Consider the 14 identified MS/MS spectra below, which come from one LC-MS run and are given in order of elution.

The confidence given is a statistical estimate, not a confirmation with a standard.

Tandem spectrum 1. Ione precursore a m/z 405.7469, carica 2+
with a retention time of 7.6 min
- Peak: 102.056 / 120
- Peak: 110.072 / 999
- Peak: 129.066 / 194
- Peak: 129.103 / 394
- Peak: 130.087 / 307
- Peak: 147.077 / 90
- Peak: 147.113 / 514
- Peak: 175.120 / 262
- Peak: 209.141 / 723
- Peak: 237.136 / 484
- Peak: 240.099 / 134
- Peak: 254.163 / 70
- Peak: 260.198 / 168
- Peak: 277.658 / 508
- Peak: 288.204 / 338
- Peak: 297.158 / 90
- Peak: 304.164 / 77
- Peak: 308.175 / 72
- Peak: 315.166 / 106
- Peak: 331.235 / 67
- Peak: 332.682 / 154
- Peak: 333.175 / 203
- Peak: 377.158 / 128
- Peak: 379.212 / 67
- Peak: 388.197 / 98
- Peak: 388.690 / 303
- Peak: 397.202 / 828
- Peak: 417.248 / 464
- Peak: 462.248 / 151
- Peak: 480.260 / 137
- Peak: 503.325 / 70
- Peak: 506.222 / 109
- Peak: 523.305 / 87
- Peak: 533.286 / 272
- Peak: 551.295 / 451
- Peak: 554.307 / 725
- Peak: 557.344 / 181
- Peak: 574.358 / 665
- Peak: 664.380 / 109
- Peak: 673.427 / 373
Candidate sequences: {"HVAATALK": "99%"}
Modifications: none | Calculated monoisotopic mass: 809.4759 Da | Precursor error: +4.1 ppm | Explained intensity: 55% | Protein: Snf2 family protein (DVU_2085, Q72AB2) | Residues: 77-84
Labelled peaks: 147.113 = y1, 260.198 = y2, 331.235 = y3, 503.325 = y5, 574.358 = y6, 673.427 = y7, 237.136 = b2, 308.175 = b3, 379.212 = b4, 480.260 = b5, 551.295 = b6, 664.380 = b7, 129.103 = y1-H2O, 130.087 = y1-NH3, 462.248 = b5-H2O, 533.286 = b6-H2O, 209.141 = a2, 523.305 = a6, 315.166 = int(AATA), 110.072 = H immonium

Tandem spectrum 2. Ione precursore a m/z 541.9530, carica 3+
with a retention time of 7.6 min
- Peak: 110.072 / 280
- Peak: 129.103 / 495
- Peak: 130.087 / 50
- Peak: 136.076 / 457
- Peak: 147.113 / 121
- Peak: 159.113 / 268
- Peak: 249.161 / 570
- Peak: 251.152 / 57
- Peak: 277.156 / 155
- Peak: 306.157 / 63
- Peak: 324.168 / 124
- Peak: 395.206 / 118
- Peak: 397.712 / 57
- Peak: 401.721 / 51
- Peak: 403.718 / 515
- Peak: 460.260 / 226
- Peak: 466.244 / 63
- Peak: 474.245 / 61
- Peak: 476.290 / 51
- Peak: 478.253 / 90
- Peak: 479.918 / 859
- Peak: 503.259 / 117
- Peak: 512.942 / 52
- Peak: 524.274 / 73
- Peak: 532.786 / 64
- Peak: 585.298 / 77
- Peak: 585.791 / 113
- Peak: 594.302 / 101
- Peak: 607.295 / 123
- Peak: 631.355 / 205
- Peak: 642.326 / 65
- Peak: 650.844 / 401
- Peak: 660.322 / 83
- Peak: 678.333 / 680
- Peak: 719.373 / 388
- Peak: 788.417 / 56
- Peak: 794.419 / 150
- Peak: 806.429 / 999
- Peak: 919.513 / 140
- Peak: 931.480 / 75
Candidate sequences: {"SVHLQQHYKEQAR": "99%"}
Modifications: none | Calculated monoisotopic mass: 1622.8277 Da | Precursor error: +5.8 ppm | Explained intensity: 45% | Protein: High-affinity branched-chain amino acid ABC transporter, ATP binding protein (DVU_0550, Q72EM7) | Residues: 144-156
Labelled peaks: 503.259 = y4, 631.355 = y5, 794.419 = y6, 397.712 = y6²⁺, 931.480 = y7, 466.244 = y7²⁺, 594.302 = y9²⁺, 650.844 = y10²⁺, 719.373 = y11²⁺, 479.918 = y11³⁺, 512.942 = y12³⁺, 324.168 = b3, 585.298 = y9-H2O²⁺, 585.791 = y9-NH3²⁺, 642.326 = y10-NH3²⁺, 306.157 = b3-H2O, 159.113 = a2, 110.072 = H immonium, 136.076 = Y immonium
Likely co-fragmented peptide: YLKAETTEK, charge 2, m/z 541.79; its peaks: 147.113 = y1, 277.156 = b2, 476.290 = b4, 478.253 = y4, 607.295 = y5, 678.333 = y6, 806.429 = y7, 919.513 = y8

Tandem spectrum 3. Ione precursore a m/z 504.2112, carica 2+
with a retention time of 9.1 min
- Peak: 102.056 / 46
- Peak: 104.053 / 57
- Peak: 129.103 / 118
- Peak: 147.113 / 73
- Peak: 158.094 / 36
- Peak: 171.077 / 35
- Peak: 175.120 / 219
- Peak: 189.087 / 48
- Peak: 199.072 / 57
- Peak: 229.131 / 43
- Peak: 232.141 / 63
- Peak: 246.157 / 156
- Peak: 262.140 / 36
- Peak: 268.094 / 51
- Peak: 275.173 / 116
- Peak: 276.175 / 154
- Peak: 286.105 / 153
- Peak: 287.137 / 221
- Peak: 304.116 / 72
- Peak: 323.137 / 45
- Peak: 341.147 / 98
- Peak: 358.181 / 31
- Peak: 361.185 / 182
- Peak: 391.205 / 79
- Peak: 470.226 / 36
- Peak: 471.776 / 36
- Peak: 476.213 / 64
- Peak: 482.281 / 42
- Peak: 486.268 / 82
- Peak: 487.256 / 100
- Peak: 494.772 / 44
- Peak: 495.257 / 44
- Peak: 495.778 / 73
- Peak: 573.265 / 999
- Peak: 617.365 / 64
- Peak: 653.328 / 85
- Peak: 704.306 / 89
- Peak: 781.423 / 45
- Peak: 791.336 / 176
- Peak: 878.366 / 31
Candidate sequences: {"ESSMPDEGR": "99%"}
Modifications: none | Calculated monoisotopic mass: 1006.4026 Da | Precursor error: +5.2 ppm | Explained intensity: 60% | Protein: Lipoprotein, putative (DVU_2523, Q728S9) | Residues: 139-147
Labelled peaks: 175.120 = y1, 232.141 = y2, 361.185 = y3, 476.213 = y4, 573.265 = y5, 287.137 = y5²⁺, 704.306 = y6, 791.336 = y7, 878.366 = y8, 304.116 = b3, 158.094 = y1-NH3, 199.072 = b2-H2O, 286.105 = b3-H2O, 102.056 = a1, 189.087 = a2, 104.053 = M immonium

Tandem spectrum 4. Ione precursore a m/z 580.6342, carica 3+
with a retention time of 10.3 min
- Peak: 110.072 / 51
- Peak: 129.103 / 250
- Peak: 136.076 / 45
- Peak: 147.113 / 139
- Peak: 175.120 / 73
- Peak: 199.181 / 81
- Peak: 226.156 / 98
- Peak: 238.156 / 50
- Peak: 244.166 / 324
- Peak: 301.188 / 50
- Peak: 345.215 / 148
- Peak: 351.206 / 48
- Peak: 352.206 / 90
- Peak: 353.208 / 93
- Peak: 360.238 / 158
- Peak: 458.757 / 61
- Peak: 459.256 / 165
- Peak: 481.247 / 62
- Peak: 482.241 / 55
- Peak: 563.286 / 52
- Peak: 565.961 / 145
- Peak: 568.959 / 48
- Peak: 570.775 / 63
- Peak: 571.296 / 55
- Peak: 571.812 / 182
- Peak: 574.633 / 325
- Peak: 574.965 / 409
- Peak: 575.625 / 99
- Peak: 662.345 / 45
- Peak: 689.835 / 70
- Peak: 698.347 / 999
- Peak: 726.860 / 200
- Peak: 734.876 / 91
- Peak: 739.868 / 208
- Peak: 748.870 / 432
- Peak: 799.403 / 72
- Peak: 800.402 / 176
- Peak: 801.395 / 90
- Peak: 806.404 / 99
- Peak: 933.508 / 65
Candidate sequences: {"RLHEQLRESMDTPK": "90%"}
Modifications: none | Calculated monoisotopic mass: 1738.8785 Da | Precursor error: +1.3 ppm | Explained intensity: 59% | Protein: Phosphoenolpyruvate synthase (DVU_1833, Q72B07) | Residues: 1121-1134
Labelled peaks: 147.113 = y1, 244.166 = y2, 345.215 = y3, 698.347 = b11²⁺, 748.870 = b12²⁺, 129.103 = y1-H2O, 226.156 = y2-H2O, 458.757 = b7-NH3²⁺, 689.835 = b11-NH3²⁺, 739.868 = b12-H2O²⁺, 574.633 = prec-H2O³⁺, 574.965 = prec-NH3³⁺, 110.072 = H immonium

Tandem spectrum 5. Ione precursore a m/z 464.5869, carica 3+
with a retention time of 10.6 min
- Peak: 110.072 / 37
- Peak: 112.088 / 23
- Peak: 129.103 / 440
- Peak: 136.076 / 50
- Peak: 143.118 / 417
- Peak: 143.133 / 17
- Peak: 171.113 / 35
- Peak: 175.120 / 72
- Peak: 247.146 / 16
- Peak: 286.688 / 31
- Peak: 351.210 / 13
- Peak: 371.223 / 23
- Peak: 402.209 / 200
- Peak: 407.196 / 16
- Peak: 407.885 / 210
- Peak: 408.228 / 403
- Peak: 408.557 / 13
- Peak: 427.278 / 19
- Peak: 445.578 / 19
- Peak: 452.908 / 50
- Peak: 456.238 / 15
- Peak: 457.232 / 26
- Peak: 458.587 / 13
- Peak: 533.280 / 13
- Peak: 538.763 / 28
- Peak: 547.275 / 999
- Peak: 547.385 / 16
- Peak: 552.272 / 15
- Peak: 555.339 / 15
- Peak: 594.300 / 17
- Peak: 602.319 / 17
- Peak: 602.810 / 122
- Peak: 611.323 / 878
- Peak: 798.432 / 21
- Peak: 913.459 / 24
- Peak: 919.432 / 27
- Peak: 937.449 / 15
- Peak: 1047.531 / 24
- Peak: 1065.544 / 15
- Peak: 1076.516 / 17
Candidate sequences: {"GIKYDNEQIRR": "99%"}
Modifications: none | Calculated monoisotopic mass: 1390.7317 Da | Precursor error: +5.1 ppm | Explained intensity: 78% | Protein: Large ribosomal subunit protein uL6 (rplF, Q72CG5) | Residues: 160-170
Labelled peaks: 175.120 = y1, 286.688 = y4²⁺, 351.210 = y5²⁺, 408.228 = y6²⁺, 547.275 = y8²⁺, 611.323 = y9²⁺, 407.885 = y9³⁺, 445.578 = y10³⁺, 171.113 = b2, 427.278 = y3-NH3, 555.339 = y4-NH3, 798.432 = y6-NH3, 913.459 = y7-NH3, 457.232 = y7-NH3²⁺, 1076.516 = y8-NH3, 538.763 = y8-NH3²⁺, 602.319 = y9-H2O²⁺, 602.810 = y9-NH3²⁺, 143.118 = a2, 458.587 = prec-H2O³⁺, 407.196 = int(KYD), 112.088 = R-NH3 immonium, 136.076 = Y immonium

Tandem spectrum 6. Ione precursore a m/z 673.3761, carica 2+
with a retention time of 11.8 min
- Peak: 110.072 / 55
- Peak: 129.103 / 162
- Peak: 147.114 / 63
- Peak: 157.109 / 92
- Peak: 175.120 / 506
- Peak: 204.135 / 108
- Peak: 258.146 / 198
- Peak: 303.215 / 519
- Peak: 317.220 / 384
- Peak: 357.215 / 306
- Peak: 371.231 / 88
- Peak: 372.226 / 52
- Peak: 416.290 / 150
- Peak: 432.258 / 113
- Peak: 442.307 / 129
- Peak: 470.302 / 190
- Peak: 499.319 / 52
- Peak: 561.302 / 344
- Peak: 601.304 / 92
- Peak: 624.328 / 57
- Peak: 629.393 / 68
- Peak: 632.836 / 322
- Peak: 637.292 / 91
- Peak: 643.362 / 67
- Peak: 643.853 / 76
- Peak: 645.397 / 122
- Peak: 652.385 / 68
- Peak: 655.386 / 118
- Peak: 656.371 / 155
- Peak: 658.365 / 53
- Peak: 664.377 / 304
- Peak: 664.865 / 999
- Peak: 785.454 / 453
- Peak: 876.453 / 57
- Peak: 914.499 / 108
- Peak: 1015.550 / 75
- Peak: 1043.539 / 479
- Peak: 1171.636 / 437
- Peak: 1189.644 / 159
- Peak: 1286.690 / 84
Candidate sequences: {"RSLILSDEEKR": "99%"}
Modifications: none | Calculated monoisotopic mass: 1344.7361 Da | Precursor error: +1.1 ppm | Explained intensity: 61% | Protein: ATP-dependent zinc metalloprotease FtsH (ftsH, Q72CK5) | Residues: 400-410
Labelled peaks: 175.120 = y1, 303.215 = y2, 432.258 = y3, 561.302 = y4, 876.453 = y7, 1189.644 = y10, 785.454 = b7, 914.499 = b8, 1043.539 = b9, 1171.636 = b10, 157.109 = y1-H2O, 1015.550 = a9, 664.377 = prec-H2O²⁺, 664.865 = prec-NH3²⁺, 258.146 = int(EK)

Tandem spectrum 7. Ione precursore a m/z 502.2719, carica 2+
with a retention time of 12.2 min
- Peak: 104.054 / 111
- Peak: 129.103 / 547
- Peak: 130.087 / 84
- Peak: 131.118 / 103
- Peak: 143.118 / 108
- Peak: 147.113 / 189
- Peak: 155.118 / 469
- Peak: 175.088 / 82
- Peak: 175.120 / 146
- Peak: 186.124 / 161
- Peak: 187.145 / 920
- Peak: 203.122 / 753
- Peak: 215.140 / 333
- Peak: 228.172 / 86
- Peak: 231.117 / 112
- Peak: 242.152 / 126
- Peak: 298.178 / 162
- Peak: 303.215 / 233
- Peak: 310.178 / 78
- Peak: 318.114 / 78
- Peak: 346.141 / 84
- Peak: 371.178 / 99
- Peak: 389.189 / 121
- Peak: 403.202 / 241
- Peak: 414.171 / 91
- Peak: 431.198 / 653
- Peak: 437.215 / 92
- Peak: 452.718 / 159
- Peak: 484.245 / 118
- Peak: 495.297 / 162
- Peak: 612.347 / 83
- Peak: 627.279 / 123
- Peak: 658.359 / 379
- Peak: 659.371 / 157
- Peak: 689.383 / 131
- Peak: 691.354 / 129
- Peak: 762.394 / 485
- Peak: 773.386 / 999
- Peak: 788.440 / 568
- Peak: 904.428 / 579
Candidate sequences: {"LQASWDKR": "90%"}
Modifications: none | Calculated monoisotopic mass: 1002.5247 Da | Precursor error: +4.5 ppm | Explained intensity: 12% | Protein: Tim44-like domain-containing protein (DVU_2771, Q727T3) | Residues: 217-224
Labelled peaks: 175.120 = y1, 303.215 = y2, 691.354 = y5, 762.394 = y6, 242.152 = b2, 437.215 = y7-NH3²⁺
Likely co-fragmented peptide: VMDYGKYK, charge 2, m/z 502.25; its peaks: 147.113 = y1, 231.117 = b2, 310.178 = y2, 495.297 = y4, 658.359 = y5, 773.386 = y6, 904.428 = y7

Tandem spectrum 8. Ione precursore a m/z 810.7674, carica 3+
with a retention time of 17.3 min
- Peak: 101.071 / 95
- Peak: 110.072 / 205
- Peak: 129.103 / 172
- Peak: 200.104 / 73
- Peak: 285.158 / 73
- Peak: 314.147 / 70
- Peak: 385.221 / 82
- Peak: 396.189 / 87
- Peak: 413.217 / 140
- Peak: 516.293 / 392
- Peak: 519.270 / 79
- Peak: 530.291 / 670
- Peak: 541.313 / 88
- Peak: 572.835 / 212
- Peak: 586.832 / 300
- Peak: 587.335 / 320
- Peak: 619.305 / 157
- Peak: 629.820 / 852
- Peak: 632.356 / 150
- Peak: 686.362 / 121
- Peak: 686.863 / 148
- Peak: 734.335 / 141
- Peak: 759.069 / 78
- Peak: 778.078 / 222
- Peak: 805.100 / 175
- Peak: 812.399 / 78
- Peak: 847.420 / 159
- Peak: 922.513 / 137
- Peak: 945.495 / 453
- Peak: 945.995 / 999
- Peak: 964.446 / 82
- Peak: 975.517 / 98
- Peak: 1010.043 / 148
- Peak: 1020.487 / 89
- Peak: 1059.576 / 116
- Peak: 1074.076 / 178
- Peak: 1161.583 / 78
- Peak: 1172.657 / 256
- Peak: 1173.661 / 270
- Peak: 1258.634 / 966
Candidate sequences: {"VGQGAKPGIGGHLPGEKIDEEVSR": "90%"}
Modifications: none | Calculated monoisotopic mass: 2429.2663 Da | Precursor error: +5.8 ppm | Explained intensity: 80% | Protein: glutamate synthase (NADPH) (DVU_1823, Q72B16) | Residues: 248-271
Labelled peaks: 619.305 = y5, 734.335 = y6, 847.420 = y7, 975.517 = y8, 1161.583 = y10, 1258.634 = y11, 629.820 = y11²⁺, 686.362 = y12²⁺, 945.495 = y18²⁺, 285.158 = b3, 413.217 = b5, 541.313 = b6, 922.513 = b11, 1059.576 = b12, 530.291 = b12²⁺, 1172.657 = b13, 586.832 = b13²⁺, 396.189 = b5-NH3, 129.103 = a2, 385.221 = a5, 314.147 = int(GQGA), 519.270 = int(PGIGGH), 101.071 = Q immonium, 110.072 = H immonium, 587.335 = b13²⁺ iso1, 686.863 = y12²⁺ iso1, 945.995 = y18²⁺ iso1, 1173.661 = b13 iso1

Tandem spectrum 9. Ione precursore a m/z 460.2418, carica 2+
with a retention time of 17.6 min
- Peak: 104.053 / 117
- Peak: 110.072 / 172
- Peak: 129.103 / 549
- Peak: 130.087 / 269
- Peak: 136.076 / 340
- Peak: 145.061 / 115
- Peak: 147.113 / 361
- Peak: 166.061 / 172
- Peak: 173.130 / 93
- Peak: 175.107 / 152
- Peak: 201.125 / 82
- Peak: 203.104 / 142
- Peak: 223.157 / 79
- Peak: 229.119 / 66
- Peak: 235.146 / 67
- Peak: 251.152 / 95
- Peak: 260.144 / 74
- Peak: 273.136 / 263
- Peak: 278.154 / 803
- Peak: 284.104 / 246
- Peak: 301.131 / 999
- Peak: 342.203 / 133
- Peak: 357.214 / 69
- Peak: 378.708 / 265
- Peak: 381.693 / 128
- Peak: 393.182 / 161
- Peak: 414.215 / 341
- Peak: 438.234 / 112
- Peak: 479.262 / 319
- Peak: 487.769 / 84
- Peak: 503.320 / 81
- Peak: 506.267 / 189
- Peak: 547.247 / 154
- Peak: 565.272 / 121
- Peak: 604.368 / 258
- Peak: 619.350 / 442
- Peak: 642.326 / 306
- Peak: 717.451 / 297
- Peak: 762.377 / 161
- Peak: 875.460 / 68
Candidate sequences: {"YHIIDMK": "99%"}
Modifications: none | Calculated monoisotopic mass: 918.4633 Da | Precursor error: +6.2 ppm | Explained intensity: 72% | Protein: Formate-dependent phosphoribosylglycinamide formyltransferase (purT, Q6M0Z5) | Residues: 54-60
Labelled peaks: 147.113 = y1, 278.154 = y2, 393.182 = y3, 506.267 = y4, 619.350 = y5, 378.708 = y6²⁺, 301.131 = b2, 414.215 = b3, 642.326 = b5, 129.103 = y1-H2O, 130.087 = y1-NH3, 260.144 = y2-H2O, 273.136 = a2, 201.125 = int(ID-CO), 223.157 = int(HI-CO), 229.119 = int(ID), 251.152 = int(HI), 342.203 = int(IID), 479.262 = int(HIID), 104.053 = M immonium, 110.072 = H immonium, 136.076 = Y immonium

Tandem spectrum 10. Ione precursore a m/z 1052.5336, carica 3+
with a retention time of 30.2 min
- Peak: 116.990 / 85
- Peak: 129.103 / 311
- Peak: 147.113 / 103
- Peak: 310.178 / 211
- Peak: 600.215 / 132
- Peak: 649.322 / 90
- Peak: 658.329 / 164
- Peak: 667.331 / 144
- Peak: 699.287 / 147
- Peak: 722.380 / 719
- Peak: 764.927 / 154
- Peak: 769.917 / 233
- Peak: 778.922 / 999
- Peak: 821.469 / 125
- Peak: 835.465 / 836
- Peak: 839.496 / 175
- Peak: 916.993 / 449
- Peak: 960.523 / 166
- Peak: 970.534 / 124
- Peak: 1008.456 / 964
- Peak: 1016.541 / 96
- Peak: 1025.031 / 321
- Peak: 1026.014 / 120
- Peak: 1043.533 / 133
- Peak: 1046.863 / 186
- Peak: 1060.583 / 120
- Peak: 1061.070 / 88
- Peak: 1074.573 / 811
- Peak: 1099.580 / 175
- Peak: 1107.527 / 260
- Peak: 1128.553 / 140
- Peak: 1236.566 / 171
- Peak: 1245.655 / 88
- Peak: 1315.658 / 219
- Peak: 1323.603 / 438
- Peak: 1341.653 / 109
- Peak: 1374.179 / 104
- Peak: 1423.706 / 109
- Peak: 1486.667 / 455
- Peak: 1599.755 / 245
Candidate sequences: {"AKRAPMAIMESEKIIYSEVPEDEEVYK": "99%"}
Modifications: none | Calculated monoisotopic mass: 3154.5566 Da | Precursor error: +7.1 ppm | Explained intensity: 88% | Protein: Heat shock protein Hsp20 (hsp20, Q6LZE5) | Residues: 88-114
Labelled peaks: 147.113 = y1, 310.178 = y2, 667.331 = y5, 1008.456 = y8, 1107.527 = y9, 1236.566 = y10, 1323.603 = y11, 1486.667 = y12, 1599.755 = y13, 839.496 = b8, 970.534 = b9, 1099.580 = b10, 1315.658 = b12, 658.329 = b12²⁺, 722.380 = b13²⁺, 778.922 = b14²⁺, 835.465 = b15²⁺, 916.993 = b16²⁺, 960.523 = b17²⁺, 1025.031 = b18²⁺, 1074.573 = b19²⁺, 1374.179 = b24²⁺, 1423.706 = b25²⁺, 129.103 = y1-H2O, 649.322 = y5-H2O, 769.917 = b14-H2O²⁺, 1046.863 = prec-NH3³⁺, 600.215 = int(PEDEE), 699.287 = int(PEDEEV)

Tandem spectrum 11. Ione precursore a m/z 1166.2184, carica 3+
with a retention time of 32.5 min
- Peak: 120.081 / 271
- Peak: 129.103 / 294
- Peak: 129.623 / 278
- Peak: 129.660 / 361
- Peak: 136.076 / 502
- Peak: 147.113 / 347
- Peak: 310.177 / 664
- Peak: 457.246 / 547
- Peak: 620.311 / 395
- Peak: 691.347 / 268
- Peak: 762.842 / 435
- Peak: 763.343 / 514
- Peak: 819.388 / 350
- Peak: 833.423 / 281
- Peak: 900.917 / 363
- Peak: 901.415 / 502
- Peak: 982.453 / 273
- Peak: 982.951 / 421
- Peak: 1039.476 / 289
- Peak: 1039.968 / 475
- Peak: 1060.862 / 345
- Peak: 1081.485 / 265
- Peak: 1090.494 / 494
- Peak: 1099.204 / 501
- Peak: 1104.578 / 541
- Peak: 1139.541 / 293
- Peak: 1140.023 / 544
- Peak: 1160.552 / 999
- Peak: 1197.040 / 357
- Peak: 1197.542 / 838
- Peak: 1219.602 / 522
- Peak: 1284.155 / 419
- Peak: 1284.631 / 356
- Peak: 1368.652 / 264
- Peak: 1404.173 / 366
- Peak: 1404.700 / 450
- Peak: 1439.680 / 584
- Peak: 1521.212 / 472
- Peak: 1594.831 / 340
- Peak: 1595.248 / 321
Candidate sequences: {"SDDQDEGAIGKRHDIYYNTVDGTLAAAYFYK": "90%"}
Modifications: none | Calculated monoisotopic mass: 3495.6219 Da | Precursor error: +3.3 ppm | Explained intensity: 63% | Protein: Adenylate kinase (adk, Q72AR0) | Residues: 162-192
Labelled peaks: 147.113 = y1, 310.177 = y2, 457.246 = y3, 620.311 = y4, 691.347 = y5, 833.423 = y7, 1104.578 = y10, 1219.602 = y11, 762.842 = b14²⁺, 819.388 = b15²⁺, 900.917 = b16²⁺, 982.453 = b17²⁺, 1039.476 = b18²⁺, 1197.040 = b21²⁺, 129.103 = y1-H2O, 1081.485 = b19-NH3²⁺, 1160.552 = prec-NH3³⁺, 120.081 = F immonium, 136.076 = Y immonium, 763.343 = b14²⁺ iso1, 901.415 = b16²⁺ iso1, 982.951 = b17²⁺ iso1, 1039.968 = b18²⁺ iso1, 1197.542 = b21²⁺ iso1

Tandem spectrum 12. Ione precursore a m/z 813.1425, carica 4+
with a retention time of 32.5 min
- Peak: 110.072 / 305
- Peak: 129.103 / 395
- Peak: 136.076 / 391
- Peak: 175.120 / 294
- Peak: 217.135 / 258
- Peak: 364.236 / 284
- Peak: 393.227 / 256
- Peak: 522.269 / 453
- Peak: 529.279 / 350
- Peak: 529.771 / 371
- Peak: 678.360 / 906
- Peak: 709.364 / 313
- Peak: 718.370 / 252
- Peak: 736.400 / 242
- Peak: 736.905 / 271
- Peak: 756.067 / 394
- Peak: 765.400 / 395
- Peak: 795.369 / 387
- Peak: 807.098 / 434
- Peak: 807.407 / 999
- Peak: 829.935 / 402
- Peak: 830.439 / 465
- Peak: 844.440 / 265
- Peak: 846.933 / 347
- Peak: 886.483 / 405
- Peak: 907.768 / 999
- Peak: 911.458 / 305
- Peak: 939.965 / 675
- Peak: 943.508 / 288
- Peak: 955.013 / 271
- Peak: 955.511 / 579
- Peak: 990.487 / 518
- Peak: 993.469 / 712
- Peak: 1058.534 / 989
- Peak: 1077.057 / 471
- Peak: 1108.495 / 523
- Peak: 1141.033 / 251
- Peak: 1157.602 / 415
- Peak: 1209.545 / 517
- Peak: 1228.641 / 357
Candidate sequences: {"VGAGPFPTELDDATGEYLQQKGHEFGATTGR": "90%"}
Modifications: none | Calculated monoisotopic mass: 3248.5374 Da | Precursor error: +1.1 ppm | Explained intensity: 31% | Protein: Adenylosuccinate synthetase (purA, Q725K9) | Residues: 275-305
Labelled peaks: 175.120 = y1, 709.364 = y7, 765.400 = y14²⁺, 846.933 = y15²⁺, 911.458 = y16²⁺, 939.965 = y17²⁺, 990.487 = y18²⁺, 1141.033 = y21²⁺, 907.768 = y25³⁺, 529.279 = b6, 129.103 = a2, 110.072 = H immonium, 136.076 = Y immonium
Likely co-fragmented peptide: LLHPYGYVDVATDGEEGVEAFR, charge 3, m/z 813.07; its peaks: 364.236 = b3, 393.227 = y3, 522.269 = y4, 678.360 = y6, 807.407 = y7, 844.440 = b7, 943.508 = b8, 993.469 = y9, 1058.534 = b9, 1108.495 = y10, 1157.602 = b10, 1209.545 = y11, 1228.641 = b11

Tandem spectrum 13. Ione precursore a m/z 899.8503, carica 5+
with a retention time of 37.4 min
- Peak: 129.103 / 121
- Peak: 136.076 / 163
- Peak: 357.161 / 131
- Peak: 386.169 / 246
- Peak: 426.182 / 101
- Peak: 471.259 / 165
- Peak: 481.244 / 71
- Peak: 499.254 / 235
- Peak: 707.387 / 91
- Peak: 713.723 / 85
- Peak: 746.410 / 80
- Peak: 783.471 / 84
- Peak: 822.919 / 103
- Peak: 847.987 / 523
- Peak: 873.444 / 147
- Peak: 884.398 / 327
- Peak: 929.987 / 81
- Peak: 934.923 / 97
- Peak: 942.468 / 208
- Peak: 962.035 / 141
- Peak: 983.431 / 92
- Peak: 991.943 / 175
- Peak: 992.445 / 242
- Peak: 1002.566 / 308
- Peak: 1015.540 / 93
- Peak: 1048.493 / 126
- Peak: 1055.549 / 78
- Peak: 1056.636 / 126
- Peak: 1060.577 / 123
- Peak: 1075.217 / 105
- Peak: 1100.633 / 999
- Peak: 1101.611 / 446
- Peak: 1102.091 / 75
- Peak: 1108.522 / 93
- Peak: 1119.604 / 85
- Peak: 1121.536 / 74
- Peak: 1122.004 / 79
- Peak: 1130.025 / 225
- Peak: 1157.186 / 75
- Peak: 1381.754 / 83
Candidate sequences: {"FGVRDAVAQAKPVLLEPMQSVYINTPQDYMGDGMKEINNR": "90%"}
Modifications: none | Calculated monoisotopic mass: 4494.2134 Da | Precursor error: +0.4 ppm | Explained intensity: 38% | Protein: Elongation factor 2 (fusA, Q6LXI2) | Residues: 615-654
Labelled peaks: 884.398 = y15²⁺, 934.923 = y16²⁺, 991.943 = y17²⁺, 1048.493 = y18²⁺, 1130.025 = y19²⁺, 1015.540 = b10, 783.471 = b15²⁺, 847.987 = b16²⁺, 962.035 = b18²⁺, 746.410 = b21³⁺, 983.431 = y17-NH3²⁺, 1060.577 = b20-H2O²⁺, 357.161 = int(PMQ), 136.076 = Y immonium, 992.445 = y17²⁺ iso1
Likely co-fragmented peptide: AAGGEIPVPLDVVVGPELADGAPATVRK, charge 3, m/z 900.18; its peaks: 386.169 = b5, 499.254 = b6, 1119.604 = b12, 1381.754 = y14

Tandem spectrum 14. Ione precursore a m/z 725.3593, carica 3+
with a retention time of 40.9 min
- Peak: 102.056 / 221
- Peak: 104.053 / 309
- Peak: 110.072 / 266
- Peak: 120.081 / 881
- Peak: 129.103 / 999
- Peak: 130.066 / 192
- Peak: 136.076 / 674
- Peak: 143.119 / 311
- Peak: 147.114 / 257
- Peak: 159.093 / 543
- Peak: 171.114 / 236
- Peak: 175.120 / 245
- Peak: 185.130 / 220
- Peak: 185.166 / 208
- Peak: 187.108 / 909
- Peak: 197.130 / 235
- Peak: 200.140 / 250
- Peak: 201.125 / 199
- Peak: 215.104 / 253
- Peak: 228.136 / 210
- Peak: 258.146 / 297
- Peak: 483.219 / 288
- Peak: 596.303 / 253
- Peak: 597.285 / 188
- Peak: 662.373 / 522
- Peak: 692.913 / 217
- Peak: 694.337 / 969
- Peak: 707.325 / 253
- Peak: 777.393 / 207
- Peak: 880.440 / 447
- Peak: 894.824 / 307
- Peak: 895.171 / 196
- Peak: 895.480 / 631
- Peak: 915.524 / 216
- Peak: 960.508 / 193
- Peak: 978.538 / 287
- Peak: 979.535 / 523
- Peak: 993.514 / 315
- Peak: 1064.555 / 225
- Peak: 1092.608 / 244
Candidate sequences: {"VAFGSAYNNWAISVPYMQR": "90%"}
Modifications: none | Calculated monoisotopic mass: 2173.0415 Da | Precursor error: +6.7 ppm | Explained intensity: 35% | Protein: Elongation factor 2 (fusA, Q6LXI2) | Residues: 200-218
Labelled peaks: 175.120 = y1, 597.285 = y4, 694.337 = y5, 880.440 = y7, 1064.555 = y9, 171.114 = b2, 143.119 = a2, 104.053 = M immonium, 120.081 = F immonium, 136.076 = Y immonium, 159.093 = W immonium

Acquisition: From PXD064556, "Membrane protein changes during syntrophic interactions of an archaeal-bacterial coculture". Species listed for the study: Nitratidesulfovibrio vulgaris str. Hildenborough and Methanococcus maripaludis S2. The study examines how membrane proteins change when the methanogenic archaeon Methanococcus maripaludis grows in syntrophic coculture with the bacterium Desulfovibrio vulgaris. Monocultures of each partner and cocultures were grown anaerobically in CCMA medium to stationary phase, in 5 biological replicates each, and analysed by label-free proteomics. The peptides result from digestion with trypsin. Instrument: Orbitrap Exploris 480 (fragmentation by HCD).